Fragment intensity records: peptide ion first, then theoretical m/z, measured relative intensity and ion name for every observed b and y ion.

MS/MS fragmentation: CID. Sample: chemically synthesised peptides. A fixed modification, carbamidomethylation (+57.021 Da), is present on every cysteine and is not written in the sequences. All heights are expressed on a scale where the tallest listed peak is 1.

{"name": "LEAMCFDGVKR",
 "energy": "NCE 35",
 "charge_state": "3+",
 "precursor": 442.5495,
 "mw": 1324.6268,
 "mz": [152.11,175.12,230.16,243.13,287.67,303.21,314.17,361.20,402.28,459.30,506.74,542.26,574.33,576.26,605.24,606.78,721.40,752.31,867.34,881.43],
 "h": [0.01,0.01,0.02,0.20,0.01,0.01,0.03,0.01,0.01,0.01,0.12,1.00,0.01,0.01,0.01,0.21,0.01,0.01,0.01,0.01],
 "ann": ["y2(2+)","y1","y4(2+)","b2","y5(2+)","y2","b3","y6(2+)","y3","y4","y8(2+)","y9(2+)","y5","b10(2+)","b5","y10(2+)","y6","b6","b7","y7"]}

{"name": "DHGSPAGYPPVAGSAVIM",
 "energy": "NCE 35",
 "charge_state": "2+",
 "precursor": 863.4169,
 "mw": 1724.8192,
 "mz": [253.09,263.14,310.11,362.21,397.15,433.25,490.22,494.20,520.28,539.75,565.24,575.27,577.30,603.78,622.26,647.30,648.34,682.82,732.35,747.41,785.32,788.89,805.90,844.46,882.37,941.51,979.43,1078.50,1104.58,1149.53,1161.60,1206.55,1232.63,1293.59,1329.69,1364.62,1416.72,1463.69,1473.74,1576.78],
 "h": [0.01,0.02,0.01,0.01,0.02,0.01,0.01,0.01,0.01,0.01,0.02,0.01,0.01,0.02,0.02,0.02,0.05,0.28,1.00,0.01,0.55,0.94,0.01,0.01,0.01,0.45,0.01,0.12,0.01,0.07,0.02,0.01,0.01,0.01,0.02,0.03,0.01,0.09,0.01,0.01],
 "ann": ["b2","y2","b3","y3","b4","y4","b10(2+)","b5","y5","b11(2+)","b6","b12(2+)","y6","b13(2+)","b7","b14(2+)","y7","b15(2+)","b16(2+)","y8","b8","b17(2+)","y17(2+)","y9","b9","y10","b10","b11","y11","b12","y12","b13","y13","b14","y14","b15","y15","b16","y16","b17"]}

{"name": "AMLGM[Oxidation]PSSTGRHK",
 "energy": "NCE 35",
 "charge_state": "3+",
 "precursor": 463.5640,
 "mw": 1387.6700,
 "mz": [147.11,203.08,220.64,249.15,284.17,316.17,343.19,373.19,386.71,435.23,440.27,497.29,508.75,520.23,537.26,553.26,593.80,598.34,617.28,621.79,659.32,685.37,704.31,772.41,791.34,869.46],
 "h": [0.01,0.10,0.01,0.01,0.01,0.03,0.01,0.01,0.01,0.03,0.04,0.01,0.02,0.01,0.18,0.01,1.00,0.01,0.01,0.01,0.02,0.01,0.01,0.01,0.01,0.01],
 "ann": ["y1","b2","y3(2+)","y4(2+)","y2","b3","y6(2+)","b4","y7(2+)","y8(2+)","y3","y4","y9(2+)","b5","y10(2+)","b11(2+)","y11(2+)","y5","b6","b12(2+)","y12(2+)","y6","b7","y7","b8","y8"]}

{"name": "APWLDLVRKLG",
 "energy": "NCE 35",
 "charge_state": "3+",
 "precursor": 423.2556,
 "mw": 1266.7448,
 "mz": [159.11,169.10,189.12,237.16,317.22,343.24,355.18,400.75,457.30,468.26,473.32,476.27,540.32,550.33,572.39,583.29,598.86,685.47,696.37,795.44,800.50,913.58,951.54],
 "h": [0.01,0.04,0.01,0.01,0.01,0.20,0.02,0.09,0.14,0.01,0.01,0.01,0.01,1.00,0.01,0.05,0.20,0.01,0.01,0.01,0.01,0.01,0.01],
 "ann": ["y3(2+)","b2","y2","y4(2+)","y3","y6(2+)","b3","y7(2+)","y8(2+)","b4","y4","b8(2+)","b9(2+)","y9(2+)","y5","b5","y10(2+)","y6","b6","b7","y7","y8","b8"]}

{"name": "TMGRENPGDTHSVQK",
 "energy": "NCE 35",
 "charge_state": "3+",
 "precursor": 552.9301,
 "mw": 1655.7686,
 "mz": [223.61,231.14,233.10,275.17,288.13,290.12,299.67,345.16,350.19,374.24,393.68,407.71,422.19,436.22,446.22,461.27,479.71,484.74,530.23,541.76,575.26,598.33,598.76,642.28,684.34,689.30,691.81,699.38,712.85,755.84,778.37,786.36,814.41,843.38,871.43,958.40,968.48,1059.45,1196.51],
 "h": [0.01,0.01,0.06,0.04,0.01,0.05,0.10,0.04,0.32,0.06,0.04,0.09,0.10,0.01,0.04,0.34,0.09,0.30,0.11,0.26,0.06,0.24,0.24,0.28,0.07,0.42,0.14,0.24,1.00,0.93,0.19,0.01,0.20,0.06,0.10,0.31,0.04,0.05,0.01],
 "ann": ["b4(2+)","y4(2+)","b2","y2","b5(2+)","b3","y5(2+)","b6(2+)","y6(2+)","y3","b7(2+)","y7(2+)","b8(2+)","y8(2+)","b4","y4","b9(2+)","y9(2+)","b10(2+)","y10(2+)","b5","y5","b11(2+)","b12(2+)","y12(2+)","b6","b13(2+)","y6","y13(2+)","b14(2+)","y14(2+)","b7","y7","b8","y8","b9","y9","b10","b11"]}

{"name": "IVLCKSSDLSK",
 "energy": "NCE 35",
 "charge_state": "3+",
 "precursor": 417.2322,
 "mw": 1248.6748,
 "mz": [147.11,213.16,231.63,234.14,275.15,307.69,318.66,326.24,347.23,351.20,382.71,394.72,452.23,462.73,486.27,519.27,549.29,552.29,568.80,614.37,636.32,701.40,764.41,788.43,903.46,924.45],
 "h": [0.01,0.12,0.01,0.01,0.01,0.01,0.01,0.01,0.02,0.01,0.01,0.01,0.01,0.03,0.01,1.00,0.01,0.01,0.15,0.01,0.01,0.01,0.01,0.01,0.01,0.01],
 "ann": ["y1","b2","y4(2+)","y2","y5(2+)","b5(2+)","y6(2+)","b3","y3","b6(2+)","y7(2+)","b7(2+)","b8(2+)","y8(2+)","b4","y9(2+)","y5","b10(2+)","y10(2+)","b5","y6","b6","y7","b7","b8","y8"]}

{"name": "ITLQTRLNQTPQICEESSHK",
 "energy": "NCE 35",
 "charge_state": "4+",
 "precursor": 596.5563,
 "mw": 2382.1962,
 "mz": [186.11,215.14,229.62,239.45,284.17,292.79,294.14,328.22,330.48,357.22,371.20,373.17,405.52,438.68,439.20,456.28,458.24,470.78,495.22,519.90,557.33,559.25,585.34,607.78,609.63,633.86,643.31,658.30,686.00,697.89,713.43,716.32,722.33,746.37,779.35,826.51,834.45,835.89,876.35,898.97,913.94,940.56,964.47,989.44,1007.01,1028.50,1050.52,1068.62,1117.49,1169.66,1214.55,1266.72,1315.59],
 "h": [0.01,0.20,0.01,0.01,0.01,0.01,0.01,0.01,0.01,0.03,0.03,0.02,0.05,0.07,0.04,0.06,0.05,0.05,0.08,0.06,0.04,0.04,0.16,0.19,0.11,0.04,0.22,0.16,1.00,0.10,0.08,0.09,0.12,0.07,0.15,0.03,0.01,0.05,0.12,0.01,0.01,0.01,0.02,0.06,0.01,0.02,0.01,0.02,0.01,0.01,0.06,0.01,0.01],
 "ann": ["y3(2+)","b2","y4(2+)","y6(3+)","y2","y7(3+)","y5(2+)","b3","y8(3+)","b6(2+)","y3","y9(3+)","y10(3+)","y7(2+)","y11(3+)","b4","y4","b8(2+)","y8(2+)","y13(3+)","b5","y9(2+)","b10(2+)","y10(2+)","y15(3+)","b11(2+)","y16(3+)","y11(2+)","y17(3+)","b12(2+)","b6","y6","y12(2+)","b19(3+)","y13(2+)","b7","b14(2+)","y14(2+)","y7","b15(2+)","y15(2+)","b8","y16(2+)","y8","b17(2+)","y17(2+)","b18(2+)","b9","y9","b10","y10","b11","y11"]}

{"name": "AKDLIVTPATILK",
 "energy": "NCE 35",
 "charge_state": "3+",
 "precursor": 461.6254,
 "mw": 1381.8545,
 "mz": [130.60,147.11,158.09,187.14,200.14,237.67,260.20,271.17,273.19,315.17,320.71,321.71,371.23,372.24,419.76,421.77,428.25,474.33,478.31,505.80,541.33,545.37,562.34,592.37,618.88,640.40,642.42,656.42,741.45,743.47,838.50,842.53,909.54,955.62,1010.59,1123.67],
 "h": [0.01,0.01,0.01,0.01,0.01,0.01,0.01,0.02,0.01,0.01,0.17,0.74,0.66,0.40,0.01,0.11,0.02,0.02,0.01,0.01,0.21,0.03,0.01,0.01,0.02,0.24,1.00,0.01,0.24,0.25,0.01,0.04,0.01,0.01,0.01,0.01],
 "ann": ["y2(2+)","y1","b3(2+)","y3(2+)","b2","y4(2+)","y2","b5(2+)","y5(2+)","b3","b6(2+)","y6(2+)","b7(2+)","y7(2+)","b8(2+)","y8(2+)","b4","y4","y9(2+)","b10(2+)","b5","y5","b11(2+)","y11(2+)","b12(2+)","b6","y6","y12(2+)","b7","y7","b8","y8","b9","y9","b10","b11"]}